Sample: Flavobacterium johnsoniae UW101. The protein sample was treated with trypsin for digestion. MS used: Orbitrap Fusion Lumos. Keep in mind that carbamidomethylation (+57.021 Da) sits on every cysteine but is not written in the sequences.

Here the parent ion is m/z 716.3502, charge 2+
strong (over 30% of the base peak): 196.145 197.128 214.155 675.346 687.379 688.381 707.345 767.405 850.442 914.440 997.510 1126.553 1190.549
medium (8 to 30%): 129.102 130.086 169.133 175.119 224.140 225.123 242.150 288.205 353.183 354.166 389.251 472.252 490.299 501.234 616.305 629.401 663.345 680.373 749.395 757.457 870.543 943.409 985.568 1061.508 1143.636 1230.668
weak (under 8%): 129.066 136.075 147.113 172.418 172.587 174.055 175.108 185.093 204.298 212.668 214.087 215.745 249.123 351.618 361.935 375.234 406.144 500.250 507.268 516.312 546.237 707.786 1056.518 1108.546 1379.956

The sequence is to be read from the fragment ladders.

Neutral mass 1430.686 Da (precursor m/z 716.3502, 2+).

y ions: C-terminus first, starting mass water plus a proton (19.018):
y1 175.119: +156.101 = R
y2 288.205: +113.086 = L/I
y3 389.251: +101.046 = T
y4 490.299: +101.048 = T
y5 680.373: +190.074 = W(+3.99)
y6 767.405: +87.032 = S
y7 914.440: +147.035 = M(+15.99)
y8 1061.508: +147.068 = F
y9 1190.549: +129.041 = E
From the last y ion up to MH+: 241.14 = tentatively L/I + Q, order unknown

What the steps support is [gap 241.14]EFM(+15.99)SW(+3.99)TTLR; they leave the rest open. L stands for leucine or isoleucine, which have the same mass.

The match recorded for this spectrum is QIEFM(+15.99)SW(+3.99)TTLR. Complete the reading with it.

QI accounts for the 241.14 gap (calc. 241.143).
Calculated mass 1430.686 Da; observed 1430.686 Da.

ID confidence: fairly confident
Fragment annotation: 175.119 [y1 +R]; 288.205 [y2 +L]; 389.251 [y3 +T]; 490.299 [y4 +T]; 680.373 [y5 +W(+3.99)]; 767.405 [y6 +S]; 914.440 [y7 +M(+15.99)]; 1061.508 [y8 +F]; 1190.549 [y9 +E]; 242.150 [b2 +QI]; 663.345 [y5-NH3]; 749.395 [y6-H2O]; 850.442 [y7-CH4SO]; 997.510 [y8-CH4SO]; 1126.553 [y9-CH4SO]; 224.140 [b2-H2O]; 225.123 [b2-NH3]; 353.183 [b3-H2O]; 354.166 [b3-NH3]; 500.250 [b4-H2O]; 501.234 [b4-NH3]; 214.155 [a2]; 707.345 [precursor-H2O^2]